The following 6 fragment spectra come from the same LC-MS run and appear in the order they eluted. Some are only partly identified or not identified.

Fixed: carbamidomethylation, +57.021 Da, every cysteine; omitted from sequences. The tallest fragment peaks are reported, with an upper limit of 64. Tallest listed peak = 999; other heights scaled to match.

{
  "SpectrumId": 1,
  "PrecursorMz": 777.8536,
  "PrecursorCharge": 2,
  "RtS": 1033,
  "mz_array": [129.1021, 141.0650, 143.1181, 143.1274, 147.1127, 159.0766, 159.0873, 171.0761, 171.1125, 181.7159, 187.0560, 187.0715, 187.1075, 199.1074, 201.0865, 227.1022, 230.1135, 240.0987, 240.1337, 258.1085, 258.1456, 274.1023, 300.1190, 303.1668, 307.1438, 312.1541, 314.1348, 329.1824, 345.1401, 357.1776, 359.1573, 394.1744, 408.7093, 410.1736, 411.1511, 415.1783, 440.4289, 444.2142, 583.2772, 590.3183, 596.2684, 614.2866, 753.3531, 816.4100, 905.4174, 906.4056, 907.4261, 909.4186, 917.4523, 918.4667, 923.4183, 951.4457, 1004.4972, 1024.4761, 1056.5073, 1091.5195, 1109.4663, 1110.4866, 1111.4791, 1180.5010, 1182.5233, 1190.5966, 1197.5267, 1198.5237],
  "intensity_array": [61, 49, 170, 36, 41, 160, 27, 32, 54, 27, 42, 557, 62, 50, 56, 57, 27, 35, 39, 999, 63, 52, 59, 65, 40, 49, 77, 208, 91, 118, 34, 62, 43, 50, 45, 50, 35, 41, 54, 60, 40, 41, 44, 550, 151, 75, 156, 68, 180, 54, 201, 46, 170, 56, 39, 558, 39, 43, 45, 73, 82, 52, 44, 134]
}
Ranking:
1. GEAVSSTP[Oxidation]ESTVSCK, probability 70%
Fragment annotation: {"258.11": "b3", "187.07": "b2", "329.18": "a4", "923.42": "y8", "143.12": "int(AV-CO)", "159.08": "a2", "905.42": "y8-H2O", "1198.52": "y11", "357.18": "b4", "1180.50": "y11-H2O", "258.15": "int(AVS)", "394.17": "y3", "187.11": "int(VS)", "129.10": "y1-H2O", "201.09": "int(EA)", "1024.48": "y9", "171.11": "int(AV)", "1111.48": "y10", "444.21": "b5", "614.29": "b7-H2O", "147.11": "y1", "307.14": "y2", "240.13": "int(AVS-H2O)", "240.10": "b3-H2O", "230.11": "a3"}

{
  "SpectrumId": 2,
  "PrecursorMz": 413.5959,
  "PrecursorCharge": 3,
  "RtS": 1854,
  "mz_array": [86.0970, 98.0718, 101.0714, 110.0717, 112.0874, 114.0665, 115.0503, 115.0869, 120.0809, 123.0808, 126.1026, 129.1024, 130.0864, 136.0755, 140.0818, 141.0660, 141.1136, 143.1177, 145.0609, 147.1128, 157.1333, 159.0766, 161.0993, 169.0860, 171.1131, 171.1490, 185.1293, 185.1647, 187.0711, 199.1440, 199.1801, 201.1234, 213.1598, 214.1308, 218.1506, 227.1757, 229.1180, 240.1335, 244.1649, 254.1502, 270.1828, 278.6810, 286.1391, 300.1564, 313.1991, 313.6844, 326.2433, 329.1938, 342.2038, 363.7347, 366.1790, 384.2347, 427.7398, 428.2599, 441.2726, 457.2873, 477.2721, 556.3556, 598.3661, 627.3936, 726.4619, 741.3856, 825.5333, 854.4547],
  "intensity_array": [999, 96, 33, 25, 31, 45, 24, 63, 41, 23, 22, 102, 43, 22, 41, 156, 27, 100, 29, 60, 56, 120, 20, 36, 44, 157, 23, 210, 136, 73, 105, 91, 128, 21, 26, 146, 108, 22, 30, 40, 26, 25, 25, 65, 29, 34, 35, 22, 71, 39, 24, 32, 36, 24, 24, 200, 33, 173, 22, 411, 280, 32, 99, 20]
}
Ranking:
1. ADILVVAVGRPK picked at isotope +1, probability 99%
Elemental formula: C56H100N16O15 | Intensity explained: 79% | Protein: Bifunctional protein FolD (folD, B0MJ49)
Fragment annotation: {"86.10": "Imm-L/I", "627.39": "y6", "726.46": "y7", "185.16": "int(LV-CO)", "457.29": "y4", "556.36": "y5", "171.15": "int(VV-CO)", "227.18": "int(IL)", "187.07": "b2", "213.16": "int(LV)", "159.08": "a2", "229.12": "int(DI)", "199.18": "int(IL-CO)", "129.10": "y1-H2O", "143.12": "int(VA-CO)", "825.53": "y8", "201.12": "int(DI-CO)", "199.14": "int(VV)", "342.20": "int(DIL)", "300.16": "b3", "147.11": "y1", "171.11": "int(VA)", "130.09": "y1-NH3", "363.73": "y7++", "326.24": "int(ILV)", "384.23": "int(AVGR)", "112.09": "Imm-R-NH3", "244.16": "y2", "313.20": "int(VGR)", "270.18": "int(VVA)", "278.68": "y5++", "441.27": "int(DILV)", "214.13": "int(GR)"}

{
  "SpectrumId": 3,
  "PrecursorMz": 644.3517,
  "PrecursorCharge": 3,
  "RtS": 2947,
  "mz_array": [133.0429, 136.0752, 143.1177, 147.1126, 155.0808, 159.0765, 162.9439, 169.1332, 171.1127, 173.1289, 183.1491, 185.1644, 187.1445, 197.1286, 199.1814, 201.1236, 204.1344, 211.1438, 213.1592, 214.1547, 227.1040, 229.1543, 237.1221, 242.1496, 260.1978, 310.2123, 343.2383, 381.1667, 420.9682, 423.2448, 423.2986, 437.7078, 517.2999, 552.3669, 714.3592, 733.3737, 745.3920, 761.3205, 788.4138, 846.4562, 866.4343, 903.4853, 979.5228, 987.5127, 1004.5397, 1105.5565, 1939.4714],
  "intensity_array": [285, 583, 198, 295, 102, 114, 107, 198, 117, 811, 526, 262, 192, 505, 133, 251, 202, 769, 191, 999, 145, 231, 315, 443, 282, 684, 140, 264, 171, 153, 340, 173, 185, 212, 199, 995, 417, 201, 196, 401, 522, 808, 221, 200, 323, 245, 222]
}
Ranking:
1. QIPLVLCTTGLSEEQLK picked at isotope +2, probability 98%
Elemental formula: C84H145N21O28S | Intensity explained: 40% | Protein: 4-hydroxy-tetrahydrodipicolinate reductase (dapB, B0M934)
Fragment annotation: {"214.15": "a2", "733.37": "y6", "903.49": "y8", "310.21": "int(PLV)", "242.15": "b2", "846.46": "y7", "423.30": "int(IPLV)", "1004.54": "y9", "147.11": "y1", "133.04": "Imm-C(cam)", "260.20": "y2", "987.51": "y9-NH3", "517.30": "y4"}

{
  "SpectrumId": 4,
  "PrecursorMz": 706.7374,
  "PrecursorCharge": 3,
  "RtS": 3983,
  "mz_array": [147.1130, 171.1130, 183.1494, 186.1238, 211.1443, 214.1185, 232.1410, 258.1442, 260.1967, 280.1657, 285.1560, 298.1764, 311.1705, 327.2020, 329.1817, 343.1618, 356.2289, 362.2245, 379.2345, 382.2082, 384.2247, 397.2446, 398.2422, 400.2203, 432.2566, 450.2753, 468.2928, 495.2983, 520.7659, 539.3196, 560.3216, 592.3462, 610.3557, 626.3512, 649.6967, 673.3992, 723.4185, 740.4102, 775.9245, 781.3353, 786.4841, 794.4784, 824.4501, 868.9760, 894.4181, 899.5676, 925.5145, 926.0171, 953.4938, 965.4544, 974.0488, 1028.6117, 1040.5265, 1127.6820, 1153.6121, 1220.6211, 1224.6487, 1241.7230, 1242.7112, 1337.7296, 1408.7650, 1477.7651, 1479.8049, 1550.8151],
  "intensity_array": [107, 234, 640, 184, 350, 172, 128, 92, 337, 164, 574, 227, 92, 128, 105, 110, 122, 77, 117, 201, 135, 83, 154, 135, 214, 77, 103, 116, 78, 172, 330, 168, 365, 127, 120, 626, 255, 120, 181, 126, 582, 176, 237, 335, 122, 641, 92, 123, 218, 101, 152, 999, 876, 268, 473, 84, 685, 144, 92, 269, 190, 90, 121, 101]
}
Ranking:
1. GIPLSVAAAIAISETYGKDIK picked at isotope +1, probability 99%
Elemental formula: C96H161N23O30 | Intensity explained: 41% | Protein: Orotate phosphoribosyltransferase (pyrE, B0MGQ7)
Fragment annotation: {"1040.53": "y9", "1224.65": "y11", "1153.61": "y10", "260.20": "y2", "868.98": "y17++", "1337.73": "y12", "824.45": "y7", "171.11": "b2", "298.18": "int(PLS)", "953.49": "y8", "1408.77": "y13", "775.92": "y15++", "214.12": "int(AAA)", "539.32": "int(PLSVAA)", "280.17": "int(PLS-H2O)", "974.05": "y19++", "327.20": "int(AAAI)", "926.02": "y18++ 13C", "1479.80": "y14", "649.70": "y19+++", "740.41": "y14++", "147.11": "y1", "329.18": "int(SVAA)", "925.51": "y18++", "258.14": "int(SVA)", "397.24": "int(PLSV)", "520.77": "y9++", "450.28": "b5-H2O"}

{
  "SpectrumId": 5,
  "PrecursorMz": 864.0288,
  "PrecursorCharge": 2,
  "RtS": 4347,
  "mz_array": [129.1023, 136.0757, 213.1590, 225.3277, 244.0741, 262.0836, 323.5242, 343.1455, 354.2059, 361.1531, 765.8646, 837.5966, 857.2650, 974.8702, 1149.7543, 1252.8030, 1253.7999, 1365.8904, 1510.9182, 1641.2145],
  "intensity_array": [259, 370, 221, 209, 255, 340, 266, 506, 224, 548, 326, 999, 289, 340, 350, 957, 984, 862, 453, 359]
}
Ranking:
1. CTVITNSIPIILLLR picked at isotope +1, probability 85%
Elemental formula: C78H140N20O21S | Intensity explained: 62% | Protein: Lactose phosphotransferase system repressor (ANACAC_00941, B0MBZ8)
Fragment annotation: {"837.60": "y7", "1253.80": "y11 13C", "1252.80": "y11", "1365.89": "y12", "361.15": "b3", "343.15": "b3-H2O", "262.08": "b2", "244.07": "b2-H2O", "213.16": "int(VI)"}

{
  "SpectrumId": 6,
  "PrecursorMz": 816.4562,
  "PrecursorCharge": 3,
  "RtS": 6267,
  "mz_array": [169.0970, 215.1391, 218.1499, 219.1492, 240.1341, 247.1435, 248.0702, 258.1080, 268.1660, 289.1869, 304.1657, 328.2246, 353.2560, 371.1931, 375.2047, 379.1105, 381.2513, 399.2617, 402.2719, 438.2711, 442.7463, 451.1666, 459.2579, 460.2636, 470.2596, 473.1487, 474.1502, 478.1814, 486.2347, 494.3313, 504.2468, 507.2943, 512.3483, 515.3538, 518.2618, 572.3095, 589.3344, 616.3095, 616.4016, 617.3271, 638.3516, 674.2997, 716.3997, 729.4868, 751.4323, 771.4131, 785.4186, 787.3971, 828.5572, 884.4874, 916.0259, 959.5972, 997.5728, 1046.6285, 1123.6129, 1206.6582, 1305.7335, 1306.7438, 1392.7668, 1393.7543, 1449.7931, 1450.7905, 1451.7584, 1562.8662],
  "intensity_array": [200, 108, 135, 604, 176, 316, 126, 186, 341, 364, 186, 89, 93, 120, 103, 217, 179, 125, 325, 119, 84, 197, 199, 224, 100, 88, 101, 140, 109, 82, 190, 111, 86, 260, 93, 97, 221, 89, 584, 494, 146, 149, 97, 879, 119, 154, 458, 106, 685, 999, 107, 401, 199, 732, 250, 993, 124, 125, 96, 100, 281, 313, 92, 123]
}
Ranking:
1. FVGAELPAVIGSVCSMVITILAAK picked at isotope +1, probability 99%
Elemental formula: C111H188N26O31S2 | Intensity explained: 81% | Protein: L-lactate permease (ANACAC_01343, B0MCQ1)
Fragment annotation: {"884.49": "b9", "1206.66": "y11", "729.49": "y7", "1046.63": "y10", "828.56": "y8", "219.15": "a2", "616.40": "y6", "617.33": "b6", "785.42": "b8", "959.60": "y9", "289.19": "y3", "268.17": "int(PAV)", "402.27": "y4", "247.14": "b2", "1450.79": "y14 13C", "1449.79": "y14", "515.35": "y5", "1123.61": "b12-H2O", "589.33": "a6", "379.11": "int(CSM)", "169.10": "int(PA)", "997.57": "b10", "504.25": "b5", "258.11": "int(GAE)", "304.17": "b3", "381.25": "int(LPAV)", "478.18": "int(VCSM)", "218.15": "y2", "248.07": "int(CS)", "399.26": "int(TILA)", "1306.74": "y12 13C", "1305.73": "y12", "1562.87": "y15", "371.19": "int(GAEL)", "438.27": "int(PAVIG)", "486.23": "b5-H2O", "215.14": "int(IT)", "375.20": "b4", "1392.77": "y13", "328.22": "int(ITI)"}

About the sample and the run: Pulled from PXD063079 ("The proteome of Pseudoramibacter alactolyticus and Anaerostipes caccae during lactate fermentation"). The study covers Anaerostipes caccae and Pseudoramibacter alactolyticus. Proteomics of the chain-elongating bacteria Pseudoramibacter alactolyticus and Anaerostipes caccae grown on lactate with added acetate. For P. alactolyticus, the effect of leaving out acetate on the soluble proteome was also tested by comparing cultures grown on lactate with and without acetate. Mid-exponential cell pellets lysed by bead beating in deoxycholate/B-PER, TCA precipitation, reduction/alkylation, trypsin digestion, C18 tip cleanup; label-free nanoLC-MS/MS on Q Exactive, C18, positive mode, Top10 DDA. Conditions of this sample: material: cells; time: mid-exponential phase. The digest was prepared with trypsin. Instrument used: Q Exactive. Fragmentation used: HCD.